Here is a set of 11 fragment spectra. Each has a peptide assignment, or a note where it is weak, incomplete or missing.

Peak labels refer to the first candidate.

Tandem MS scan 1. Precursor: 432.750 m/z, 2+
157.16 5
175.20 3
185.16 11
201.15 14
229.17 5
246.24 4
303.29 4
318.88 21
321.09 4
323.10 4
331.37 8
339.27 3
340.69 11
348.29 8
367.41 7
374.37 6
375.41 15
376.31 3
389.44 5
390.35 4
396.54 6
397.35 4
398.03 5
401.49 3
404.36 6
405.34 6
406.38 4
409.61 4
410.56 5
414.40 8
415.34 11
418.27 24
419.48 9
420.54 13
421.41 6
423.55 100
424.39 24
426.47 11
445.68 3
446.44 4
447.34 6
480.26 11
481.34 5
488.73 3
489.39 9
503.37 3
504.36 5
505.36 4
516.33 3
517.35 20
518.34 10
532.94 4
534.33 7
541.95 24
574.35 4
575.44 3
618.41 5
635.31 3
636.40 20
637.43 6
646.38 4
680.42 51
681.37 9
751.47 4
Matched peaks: {"423.55": "parent-H2O++", "680.42": "y6", "418.27": "y4", "517.35": "y5", "340.69": "y6++", "185.16": "b2", "681.37": "y6 isotope", "331.37": "y3", "348.29": "b3", "534.33": "b5", "447.34": "b4", "751.47": "y7", "516.33": "b5-H2O", "175.20": "y1"}
Top hit: LAYVSGVR (95%)
Backbone bonds with an ion: 6 of 7; Neutral mass: 863.485 Da

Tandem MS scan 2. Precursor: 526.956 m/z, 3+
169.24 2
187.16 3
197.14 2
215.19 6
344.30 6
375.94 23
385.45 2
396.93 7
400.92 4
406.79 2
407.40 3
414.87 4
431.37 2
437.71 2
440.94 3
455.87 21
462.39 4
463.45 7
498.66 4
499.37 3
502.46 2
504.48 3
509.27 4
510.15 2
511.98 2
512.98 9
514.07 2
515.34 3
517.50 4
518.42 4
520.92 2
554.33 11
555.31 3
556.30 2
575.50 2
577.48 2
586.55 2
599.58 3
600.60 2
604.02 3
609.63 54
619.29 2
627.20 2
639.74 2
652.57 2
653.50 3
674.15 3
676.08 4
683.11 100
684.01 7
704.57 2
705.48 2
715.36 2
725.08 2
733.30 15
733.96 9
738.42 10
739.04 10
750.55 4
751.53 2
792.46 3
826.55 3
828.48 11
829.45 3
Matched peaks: nothing assigned
Top hit: no peptide assigned
Neutral mass: 1577.846 Da

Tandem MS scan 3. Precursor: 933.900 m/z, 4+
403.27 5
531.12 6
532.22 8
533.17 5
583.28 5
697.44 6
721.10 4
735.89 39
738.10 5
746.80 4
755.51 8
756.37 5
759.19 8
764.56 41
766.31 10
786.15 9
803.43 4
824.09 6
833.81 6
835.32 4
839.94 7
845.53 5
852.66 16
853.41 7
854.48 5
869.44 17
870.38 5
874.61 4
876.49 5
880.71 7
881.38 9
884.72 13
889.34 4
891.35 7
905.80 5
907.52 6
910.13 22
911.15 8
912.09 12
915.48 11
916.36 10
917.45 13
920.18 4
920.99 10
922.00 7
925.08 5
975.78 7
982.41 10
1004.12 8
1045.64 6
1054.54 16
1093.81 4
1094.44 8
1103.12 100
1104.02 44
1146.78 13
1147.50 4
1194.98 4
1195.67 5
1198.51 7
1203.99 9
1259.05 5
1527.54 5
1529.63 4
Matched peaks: nothing assigned
Top hit: no confident match
Neutral mass: 3731.571 Da

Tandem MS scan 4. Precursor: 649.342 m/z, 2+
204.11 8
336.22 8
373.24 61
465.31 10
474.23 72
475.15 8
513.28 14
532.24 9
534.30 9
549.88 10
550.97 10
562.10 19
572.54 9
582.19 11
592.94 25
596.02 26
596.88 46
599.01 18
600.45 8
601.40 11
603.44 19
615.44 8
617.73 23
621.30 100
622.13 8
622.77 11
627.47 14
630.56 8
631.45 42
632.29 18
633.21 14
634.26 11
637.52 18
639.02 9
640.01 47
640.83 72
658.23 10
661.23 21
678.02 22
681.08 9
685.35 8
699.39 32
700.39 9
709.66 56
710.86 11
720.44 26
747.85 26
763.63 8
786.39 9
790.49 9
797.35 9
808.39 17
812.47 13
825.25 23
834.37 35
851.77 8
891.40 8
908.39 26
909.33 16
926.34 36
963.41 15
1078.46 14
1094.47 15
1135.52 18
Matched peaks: {"640.01": "parent-H2O++", "699.39": "y7", "1094.47": "b11", "963.41": "b10-H2O", "513.28": "y5", "812.47": "y8", "582.19": "b6-NH3", "700.39": "y7 isotope", "204.11": "y2"}
Top hit: DGANQLGEPVIGK (35%) / another sequence or form (65%)
Neutral mass: 1296.669 Da

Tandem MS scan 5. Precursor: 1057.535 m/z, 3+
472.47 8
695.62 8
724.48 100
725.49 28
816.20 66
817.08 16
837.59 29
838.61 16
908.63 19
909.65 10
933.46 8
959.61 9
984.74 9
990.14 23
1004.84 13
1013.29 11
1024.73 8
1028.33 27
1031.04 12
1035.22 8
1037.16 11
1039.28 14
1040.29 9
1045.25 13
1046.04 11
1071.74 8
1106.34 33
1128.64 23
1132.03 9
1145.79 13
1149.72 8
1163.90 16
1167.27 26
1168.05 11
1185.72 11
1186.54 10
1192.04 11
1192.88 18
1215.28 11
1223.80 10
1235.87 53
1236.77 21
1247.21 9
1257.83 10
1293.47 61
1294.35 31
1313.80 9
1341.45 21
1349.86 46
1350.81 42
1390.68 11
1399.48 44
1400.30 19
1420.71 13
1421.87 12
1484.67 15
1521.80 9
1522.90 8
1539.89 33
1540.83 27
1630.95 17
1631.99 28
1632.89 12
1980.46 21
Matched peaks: nothing assigned
Top hit: unassigned
Neutral mass: 3169.583 Da

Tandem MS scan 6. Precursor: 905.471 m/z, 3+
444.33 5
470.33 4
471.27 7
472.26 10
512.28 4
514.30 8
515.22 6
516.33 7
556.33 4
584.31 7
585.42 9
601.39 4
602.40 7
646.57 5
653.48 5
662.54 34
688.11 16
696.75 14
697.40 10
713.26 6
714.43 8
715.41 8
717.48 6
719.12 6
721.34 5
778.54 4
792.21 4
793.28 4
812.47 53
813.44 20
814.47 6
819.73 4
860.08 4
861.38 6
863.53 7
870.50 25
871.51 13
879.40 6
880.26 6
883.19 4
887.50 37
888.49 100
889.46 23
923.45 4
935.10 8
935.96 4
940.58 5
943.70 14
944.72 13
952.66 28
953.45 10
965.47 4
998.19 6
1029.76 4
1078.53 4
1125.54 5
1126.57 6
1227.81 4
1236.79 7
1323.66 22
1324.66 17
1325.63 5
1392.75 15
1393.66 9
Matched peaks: nothing assigned
Top hit: no confident match
Neutral mass: 2713.391 Da

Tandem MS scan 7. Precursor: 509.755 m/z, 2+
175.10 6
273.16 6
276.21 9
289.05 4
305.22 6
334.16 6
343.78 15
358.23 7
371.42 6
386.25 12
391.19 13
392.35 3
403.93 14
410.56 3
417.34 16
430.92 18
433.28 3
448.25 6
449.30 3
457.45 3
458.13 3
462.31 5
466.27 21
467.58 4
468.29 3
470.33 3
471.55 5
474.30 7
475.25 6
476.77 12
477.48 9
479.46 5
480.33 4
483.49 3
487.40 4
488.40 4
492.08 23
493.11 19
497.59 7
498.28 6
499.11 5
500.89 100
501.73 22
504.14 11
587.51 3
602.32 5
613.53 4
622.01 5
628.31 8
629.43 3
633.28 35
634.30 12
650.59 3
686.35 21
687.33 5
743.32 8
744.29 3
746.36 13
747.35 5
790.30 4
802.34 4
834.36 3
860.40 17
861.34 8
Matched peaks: {"500.89": "parent-H2O++", "430.92": "y7++", "860.40": "y7", "386.25": "y3-H2O", "276.21": "y2", "861.34": "y7 isotope", "743.32": "b7", "744.29": "b7 isotope"}
Top hit: ASIDDLQEK (70%) / another sequence or form (30%)
Neutral mass: 1017.495 Da

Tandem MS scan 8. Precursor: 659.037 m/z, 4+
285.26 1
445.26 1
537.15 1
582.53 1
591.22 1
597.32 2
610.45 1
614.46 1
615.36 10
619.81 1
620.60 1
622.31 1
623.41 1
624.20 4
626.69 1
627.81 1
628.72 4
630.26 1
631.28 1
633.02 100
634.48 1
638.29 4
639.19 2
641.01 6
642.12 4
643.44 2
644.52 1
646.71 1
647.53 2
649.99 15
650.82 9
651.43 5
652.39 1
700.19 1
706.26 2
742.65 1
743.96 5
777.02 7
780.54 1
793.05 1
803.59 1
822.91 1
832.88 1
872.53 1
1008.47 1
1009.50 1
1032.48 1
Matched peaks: nothing assigned
Top hit: unknown
Neutral mass: 2632.119 Da

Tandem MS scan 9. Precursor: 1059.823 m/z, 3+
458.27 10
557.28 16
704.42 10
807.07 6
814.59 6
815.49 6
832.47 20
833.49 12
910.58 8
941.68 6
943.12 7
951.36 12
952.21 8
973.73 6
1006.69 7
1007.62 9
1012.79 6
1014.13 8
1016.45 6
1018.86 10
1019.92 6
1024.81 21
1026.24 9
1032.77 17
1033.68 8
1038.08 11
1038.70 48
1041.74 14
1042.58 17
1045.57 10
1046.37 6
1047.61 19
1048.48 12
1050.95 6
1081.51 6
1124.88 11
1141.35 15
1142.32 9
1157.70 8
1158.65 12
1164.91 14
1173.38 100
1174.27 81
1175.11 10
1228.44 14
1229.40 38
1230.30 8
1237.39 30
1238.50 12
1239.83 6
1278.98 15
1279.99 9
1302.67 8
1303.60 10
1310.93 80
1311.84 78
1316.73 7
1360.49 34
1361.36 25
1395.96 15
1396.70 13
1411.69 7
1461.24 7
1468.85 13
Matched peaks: nothing assigned
Top hit: unknown
Neutral mass: 3176.447 Da

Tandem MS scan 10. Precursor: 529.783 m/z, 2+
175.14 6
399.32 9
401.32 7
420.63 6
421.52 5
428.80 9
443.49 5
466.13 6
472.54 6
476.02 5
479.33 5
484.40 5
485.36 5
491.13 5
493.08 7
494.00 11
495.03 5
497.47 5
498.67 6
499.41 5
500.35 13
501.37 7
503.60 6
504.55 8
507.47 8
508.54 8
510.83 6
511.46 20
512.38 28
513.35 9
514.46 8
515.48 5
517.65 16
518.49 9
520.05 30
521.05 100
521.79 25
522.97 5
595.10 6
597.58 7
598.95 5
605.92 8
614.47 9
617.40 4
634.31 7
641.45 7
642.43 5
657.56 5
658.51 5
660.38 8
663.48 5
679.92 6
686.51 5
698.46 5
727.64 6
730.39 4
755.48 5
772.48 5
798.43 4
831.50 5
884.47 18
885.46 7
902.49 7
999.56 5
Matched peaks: {"521.05": "parent-H2O++", "511.46": "b4-NH3", "884.47": "b8", "500.35": "a4", "399.32": "b3", "660.38": "y6", "641.45": "b5", "401.32": "y4-NH3", "902.49": "y8", "175.14": "y1", "698.46": "b6", "772.48": "y7-NH3", "755.48": "b7"}
Top hit: RLEELGGER (85%) / another sequence or form (15%)
Backbone bonds with an ion: 6 of 8; Neutral mass: 1057.551 Da

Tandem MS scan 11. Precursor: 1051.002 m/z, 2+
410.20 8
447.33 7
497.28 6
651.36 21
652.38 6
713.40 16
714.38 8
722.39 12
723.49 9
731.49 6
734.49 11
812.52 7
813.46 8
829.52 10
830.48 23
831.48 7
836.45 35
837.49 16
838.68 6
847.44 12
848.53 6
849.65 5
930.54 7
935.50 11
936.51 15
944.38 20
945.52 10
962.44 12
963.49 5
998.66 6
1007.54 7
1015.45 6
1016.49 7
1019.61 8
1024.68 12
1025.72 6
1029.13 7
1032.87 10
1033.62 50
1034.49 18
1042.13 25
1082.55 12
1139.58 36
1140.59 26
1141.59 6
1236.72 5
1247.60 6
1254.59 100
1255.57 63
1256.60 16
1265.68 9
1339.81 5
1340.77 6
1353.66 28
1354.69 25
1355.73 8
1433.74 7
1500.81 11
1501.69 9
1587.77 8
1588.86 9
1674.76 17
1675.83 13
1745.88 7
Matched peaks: nothing assigned
Top hit: no peptide assigned
Neutral mass: 2099.989 Da

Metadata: Sample source (organism): Magallana gigas. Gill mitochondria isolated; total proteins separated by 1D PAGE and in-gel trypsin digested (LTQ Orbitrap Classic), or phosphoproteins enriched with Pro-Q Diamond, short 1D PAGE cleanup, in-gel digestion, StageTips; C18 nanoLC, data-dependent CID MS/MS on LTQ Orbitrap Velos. Experimental condition: material: gill mitochondria; extract: phosphoprotein-enriched mitochondrial proteins. Digestion was done with trypsin. Fragments were measured at unit resolution, so match them within 0.5 m/z.